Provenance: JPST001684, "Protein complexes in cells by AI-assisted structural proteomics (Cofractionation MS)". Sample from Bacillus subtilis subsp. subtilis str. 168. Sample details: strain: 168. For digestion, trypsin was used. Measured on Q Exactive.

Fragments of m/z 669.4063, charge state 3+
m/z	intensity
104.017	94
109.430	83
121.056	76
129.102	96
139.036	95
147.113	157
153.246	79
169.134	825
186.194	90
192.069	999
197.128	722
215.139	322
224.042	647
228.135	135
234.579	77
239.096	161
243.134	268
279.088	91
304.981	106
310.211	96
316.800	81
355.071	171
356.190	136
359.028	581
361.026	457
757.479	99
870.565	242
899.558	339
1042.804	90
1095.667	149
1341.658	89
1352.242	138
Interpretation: TLTLAELIRILSFLFQK
Confidence: about even, 60%
Ion assignments:
mz,ion
197.128,b2-H2O
215.139,b2
147.113,y1
129.102,y1-H2O